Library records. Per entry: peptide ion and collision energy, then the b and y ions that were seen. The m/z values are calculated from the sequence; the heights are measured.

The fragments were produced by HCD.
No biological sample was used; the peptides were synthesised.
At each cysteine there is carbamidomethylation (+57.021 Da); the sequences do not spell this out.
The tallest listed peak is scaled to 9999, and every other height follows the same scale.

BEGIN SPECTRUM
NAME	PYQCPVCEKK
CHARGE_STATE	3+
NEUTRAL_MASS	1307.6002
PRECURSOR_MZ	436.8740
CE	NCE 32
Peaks
(138.108,200) (y2^2+)
(147.113,1500) (y1)
(261.123,1899) (b2)
(275.208,3300) (y2)
(282.644,600) (y4^2+)
(380.705,1600) (y6^2+)
(389.182,3798) (b3)
(404.250,900) (y3)
(460.720,500) (y7^2+)
(524.749,300) (y8^2+)
(549.213,9301) (b4)
(564.281,9999) (y4)
(606.281,500) (y9^2+)
(646.265,800) (b5)
(663.349,1899) (y5)
(745.334,300) (b6)
(760.402,3601) (y6)
(920.433,1500) (y7)
END SPECTRUM

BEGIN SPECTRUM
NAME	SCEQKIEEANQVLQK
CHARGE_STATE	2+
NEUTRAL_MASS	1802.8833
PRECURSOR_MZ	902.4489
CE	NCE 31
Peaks
(147.113,1999) (y1)
(248.070,5497) (b2)
(275.171,4499) (y2)
(377.113,3701) (b3)
(388.255,6401) (y3)
(487.324,2099) (y4)
(505.171,4599) (b4)
(538.240,300) (b9^2+)
(595.261,1500) (b10^2+)
(615.382,1100) (y5)
(633.266,2400) (b5)
(659.291,6298) (b11^2+)
(708.825,2400) (b12^2+)
(714.396,2099) (y12^2+)
(729.425,1999) (y6)
(746.350,7699) (b6)
(765.367,1000) (b13^2+)
(778.918,1600) (y13^2+)
(800.462,3501) (y7)
(829.396,1000) (b14^2+)
(858.933,500) (y14^2+)
(875.393,3798) (b7)
(929.505,4499) (y8)
(1004.435,2300) (b8)
(1058.548,9999) (y9)
(1075.472,1999) (b9)
(1171.632,9198) (y10)
(1189.515,1300) (b10)
(1299.727,4099) (y11)
(1416.642,1999) (b12)
(1427.785,500) (y12)
(1529.726,2300) (b13)
(1556.828,400) (y13)
END SPECTRUM

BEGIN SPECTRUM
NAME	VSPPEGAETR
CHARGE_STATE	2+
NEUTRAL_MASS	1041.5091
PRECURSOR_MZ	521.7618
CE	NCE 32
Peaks
(187.108,200) (b2)
(276.167,600) (y2)
(380.185,2099) (y7^2+)
(428.712,9999) (y8^2+)
(472.228,100) (y9^2+)
(533.268,500) (y5)
(662.310,400) (y6)
(759.363,2300) (y7)
(856.416,800) (y8)
END SPECTRUM

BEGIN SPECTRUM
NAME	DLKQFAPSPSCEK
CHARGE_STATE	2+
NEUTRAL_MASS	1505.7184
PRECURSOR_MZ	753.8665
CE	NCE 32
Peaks
(147.113,400) (y1)
(229.118,300) (b2)
(276.155,200) (y2)
(357.213,700) (b3)
(402.681,200) (y7^2+)
(436.186,900) (y3)
(485.272,2199) (b4)
(523.218,500) (y4)
(620.271,5898) (y5)
(632.340,800) (b5)
(639.811,1700) (y11^2+)
(696.353,400) (y12^2+)
(703.377,800) (b6)
(707.303,1300) (y6)
(804.356,9999) (y7)
(875.393,4799) (y8)
(887.462,100) (b8)
(1022.461,4399) (y9)
(1150.520,1700) (y10)
(1278.615,300) (y11)
END SPECTRUM

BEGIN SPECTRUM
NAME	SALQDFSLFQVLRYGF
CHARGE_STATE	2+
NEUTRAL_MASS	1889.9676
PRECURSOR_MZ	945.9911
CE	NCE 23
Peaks
(159.076,833) (b2)
(166.086,1666) (y1)
(272.160,2500) (b3)
(386.171,2500) (y3)
(400.219,1666) (b4)
(515.246,2500) (b5)
(542.272,9999) (y4)
(655.356,5000) (y5)
(662.314,2500) (b6)
(749.346,833) (b7)
(753.409,2500) (b13^2+)
(754.425,5834) (y6)
(834.941,833) (b14^2+)
(862.430,2500) (b8)
(863.452,1666) (b15^2+)
(882.483,5000) (y7)
(1009.499,1666) (b9)
(1029.552,5000) (y8)
(1137.557,833) (b10)
(1142.636,833) (y9)
(1229.668,3332) (y10)
END SPECTRUM

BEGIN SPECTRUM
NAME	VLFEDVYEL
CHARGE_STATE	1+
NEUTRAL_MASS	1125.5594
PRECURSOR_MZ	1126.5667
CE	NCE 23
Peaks
(213.160,200) (b2)
(360.228,500) (b3)
(424.208,500) (y3)
(489.271,800) (b4)
(523.276,300) (y4)
(604.298,6000) (b5)
(638.303,500) (y5)
(703.366,9999) (b6)
(767.346,2500) (y6)
(866.429,7001) (b7)
(914.414,1100) (y7)
(995.472,7699) (b8)
END SPECTRUM

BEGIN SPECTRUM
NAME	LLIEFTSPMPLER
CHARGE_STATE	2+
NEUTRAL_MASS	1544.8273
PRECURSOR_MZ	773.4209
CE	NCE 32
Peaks
(175.119,1200) (y1)
(227.175,9198) (b2)
(304.162,300) (y2)
(340.259,1700) (b3)
(371.699,200) (y6^2+)
(415.215,200) (y7^2+)
(469.302,1400) (b4)
(514.298,2800) (y4)
(616.370,200) (b5)
(645.339,400) (y5)
(717.418,200) (b6)
(742.392,9999) (y6)
(804.450,100) (b7)
(829.424,7499) (y7)
(930.471,9799) (y8)
(1077.540,9599) (y9)
(1206.582,8398) (y10)
(1319.666,3401) (y11)
(1432.750,200) (y12)
END SPECTRUM

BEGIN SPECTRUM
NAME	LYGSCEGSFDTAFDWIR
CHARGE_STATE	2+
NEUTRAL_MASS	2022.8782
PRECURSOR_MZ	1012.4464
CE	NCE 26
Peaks
(175.119,2199) (y1)
(277.155,2199) (b2)
(288.203,1500) (y2)
(334.176,1100) (b3)
(421.208,700) (b4)
(474.282,3000) (y3)
(581.239,700) (b5)
(589.309,3300) (y4)
(710.281,1600) (b6)
(722.331,100) (y12^2+)
(736.378,3999) (y5)
(767.303,500) (b7)
(802.346,1899) (y13^2+)
(807.415,3200) (y6)
(845.862,900) (y14^2+)
(854.335,700) (b8)
(874.373,4099) (y15^2+)
(908.462,3999) (y7)
(955.904,4099) (y16^2+)
(1001.403,700) (b9)
(1023.489,5600) (y8)
(1116.430,1200) (b10)
(1170.558,5800) (y9)
(1217.478,500) (b11)
(1257.590,3601) (y10)
(1288.515,500) (b12)
(1314.611,9999) (y11)
(1435.583,500) (b13)
(1443.654,4699) (y12)
(1550.610,900) (b14)
(1603.685,2800) (y13)
(1690.717,800) (y14)
(1736.690,100) (b15)
(1747.738,2900) (y15)
(1849.774,100) (b16)
END SPECTRUM

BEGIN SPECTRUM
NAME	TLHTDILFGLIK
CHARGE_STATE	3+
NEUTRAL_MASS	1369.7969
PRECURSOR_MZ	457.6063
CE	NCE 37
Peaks
(147.113,4099) (y1)
(187.144,900) (y3^2+)
(215.139,200) (b2)
(260.197,4599) (y2)
(284.640,800) (b5^2+)
(289.189,300) (y5^2+)
(352.198,4299) (b3)
(373.281,900) (y3)
(430.302,5600) (y4)
(453.246,900) (b4)
(568.273,9999) (b5)
(577.371,6601) (y5)
(681.357,3401) (b6)
(690.455,900) (y6)
(794.441,300) (b7)
END SPECTRUM

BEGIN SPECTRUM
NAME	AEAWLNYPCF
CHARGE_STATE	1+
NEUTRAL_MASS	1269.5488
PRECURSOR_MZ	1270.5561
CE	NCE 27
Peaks
(201.087,300) (b2)
(272.124,700) (b3)
(326.117,1100) (y2)
(423.170,9999) (y3)
(458.203,1300) (b4)
(571.287,900) (b5)
(586.233,3798) (y4)
(685.330,1200) (b6)
(700.276,500) (y5)
(813.360,500) (y6)
(848.394,5898) (b7)
END SPECTRUM

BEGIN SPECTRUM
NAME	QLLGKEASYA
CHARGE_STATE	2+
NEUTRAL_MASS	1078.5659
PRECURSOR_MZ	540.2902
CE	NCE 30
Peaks
(242.150,9315) (b2)
(253.118,4384) (y2)
(340.150,548) (y3)
(355.234,1233) (b3)
(411.187,411) (y4)
(412.255,274) (b4)
(419.719,548) (y8^2+)
(668.325,959) (y6)
(669.393,685) (b6)
(725.346,9999) (y7)
(740.430,1781) (b7)
(827.462,7123) (b8)
(838.430,6025) (y8)
(951.515,548) (y9)
(990.525,822) (b9)
END SPECTRUM

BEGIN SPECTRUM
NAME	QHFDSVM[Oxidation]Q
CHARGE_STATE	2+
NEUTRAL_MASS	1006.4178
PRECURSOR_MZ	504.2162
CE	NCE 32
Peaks
(147.076,9999) (y1)
(266.125,2600) (b2)
(294.112,6899) (y2)
(413.193,1500) (b3)
(528.220,1000) (b4)
(615.252,3999) (b5)
(714.321,6298) (b6)
(861.356,1700) (b7)
END SPECTRUM